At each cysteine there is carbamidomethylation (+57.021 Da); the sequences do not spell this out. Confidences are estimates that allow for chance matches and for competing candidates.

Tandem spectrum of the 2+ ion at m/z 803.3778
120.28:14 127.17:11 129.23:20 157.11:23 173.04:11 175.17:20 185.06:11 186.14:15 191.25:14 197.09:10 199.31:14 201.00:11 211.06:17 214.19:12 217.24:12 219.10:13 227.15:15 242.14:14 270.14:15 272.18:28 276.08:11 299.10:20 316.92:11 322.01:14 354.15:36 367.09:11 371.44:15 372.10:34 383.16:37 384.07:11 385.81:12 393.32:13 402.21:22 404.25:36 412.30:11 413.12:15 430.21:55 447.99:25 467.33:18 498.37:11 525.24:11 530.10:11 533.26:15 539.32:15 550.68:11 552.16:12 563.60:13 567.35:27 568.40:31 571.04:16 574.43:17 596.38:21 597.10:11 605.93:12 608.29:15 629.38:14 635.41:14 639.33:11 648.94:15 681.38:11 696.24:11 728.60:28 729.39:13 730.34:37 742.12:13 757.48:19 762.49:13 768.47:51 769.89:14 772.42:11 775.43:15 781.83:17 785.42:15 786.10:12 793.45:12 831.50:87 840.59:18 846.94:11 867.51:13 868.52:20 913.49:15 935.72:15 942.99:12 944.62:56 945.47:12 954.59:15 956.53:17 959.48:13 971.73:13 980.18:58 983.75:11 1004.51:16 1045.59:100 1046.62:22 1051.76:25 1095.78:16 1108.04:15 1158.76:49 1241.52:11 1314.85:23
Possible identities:
* N(deam)GGSMLTLTYYGAEK, 99%
Calculated monoisotopic mass: 1604.7392 Da; Mass error: +1.1 ppm; Matched intensity: 31%; Source protein: Enoyl-[acyl-carrier-protein] reductase [NADH] (Mchl_4661, B7KQ42); Organism: Methylorubrum extorquens; Precursor neutral mass: 1604.741 Da; Order not shown by the fragments: N1-G2, G3-M5, G12-A13, E14-K15
Annotation:
y9	1045.59
y7	831.50
y8	944.62
b5-H2O	430.21
y10	1158.76
y6	730.34
y4	404.25
y5	567.35
y9 isotope	1046.62
y1-H2O	129.23
b4-H2O	299.10
b8-H2O	757.48
b8	775.43
a6	533.26
y8 isotope	945.47
y2	276.08
b2	173.04
b12-H2O	1241.52

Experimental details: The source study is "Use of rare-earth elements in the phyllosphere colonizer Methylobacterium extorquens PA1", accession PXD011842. Sample organism: Methylorubrum extorquens PA1. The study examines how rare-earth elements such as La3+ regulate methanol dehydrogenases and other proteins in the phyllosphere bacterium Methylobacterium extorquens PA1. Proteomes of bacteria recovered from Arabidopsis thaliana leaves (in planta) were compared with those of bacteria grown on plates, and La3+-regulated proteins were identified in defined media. The sample: strain: PA1; material: bacterial cells. Cleaved with trypsin. Mass spectrometer: Orbitrap Fusion. Fragmentation method: HCD. The fragment scans are low resolution (about ±0.5 m/z).